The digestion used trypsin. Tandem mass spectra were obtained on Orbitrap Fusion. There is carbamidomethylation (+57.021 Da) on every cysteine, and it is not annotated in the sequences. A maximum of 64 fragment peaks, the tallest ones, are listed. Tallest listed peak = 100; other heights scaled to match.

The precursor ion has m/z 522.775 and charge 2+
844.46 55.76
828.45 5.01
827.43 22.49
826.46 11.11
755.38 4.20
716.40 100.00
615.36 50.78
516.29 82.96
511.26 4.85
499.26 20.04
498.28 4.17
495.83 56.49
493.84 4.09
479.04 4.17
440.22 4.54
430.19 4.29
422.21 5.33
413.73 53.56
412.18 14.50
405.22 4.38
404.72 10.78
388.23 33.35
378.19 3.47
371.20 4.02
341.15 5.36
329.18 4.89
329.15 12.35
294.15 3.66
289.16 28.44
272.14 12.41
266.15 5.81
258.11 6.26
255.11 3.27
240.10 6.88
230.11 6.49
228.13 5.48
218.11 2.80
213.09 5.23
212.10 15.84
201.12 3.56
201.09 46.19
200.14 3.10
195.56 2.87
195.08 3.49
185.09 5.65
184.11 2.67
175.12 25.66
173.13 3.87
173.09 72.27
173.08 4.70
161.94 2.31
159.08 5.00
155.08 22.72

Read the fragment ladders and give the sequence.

Given a precursor m/z of 522.775 and a charge of 2+, the neutral mass equals 1043.535 Da.

y ions: C-terminus first, starting mass water plus a proton (19.018):
y1 175.12: +156.10 = R
y2 289.16: +114.04 = N
y3 388.23: +99.07 = V
y4 516.29: +128.06 = Q
y5 615.36: +99.07 = V
y6 716.40: +101.04 = T
y7 844.46: +128.06 = Q
Final y -> MH+: 200.08 = a mass that would fit A + E

b ladder (N-terminus first), start = proton (1.007):
b2 201.09: +200.08 = a mass that would fit A + E
b3 329.15: +128.06 = Q
b4 430.19: +101.04 = T

Reading, N- to C-terminus: <gap 200.08>QTVQVNR (unresolved stretches are given as masses).

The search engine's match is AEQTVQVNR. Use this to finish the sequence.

200.08 = AE (calculated 200.080)
Peptide mass: 1043.536 Da (calculated).

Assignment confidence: 99%
Peaks accounted for:
716.40 y6
516.29 y4
173.09 a2
844.46 y7
413.73 y7-H2O^2
615.36 y5
201.09 b2
388.23 y3
289.16 y2
175.12 y1
827.43 y7-NH3
499.26 y4-NH3
212.10 internal QT-H2O
412.18 b4-H2O
272.14 y2-NH3
329.15 b3
826.46 y7-H2O
240.10 internal EQ-H2O
230.11 internal QT
258.11 internal EQ
228.13 internal VQ
329.18 internal QTV
511.26 b5-H2O
430.19 b4
498.28 y4-H2O
371.20 y3-NH3
173.13 internal TV-CO
201.12 internal TV
200.14 internal VQ-CO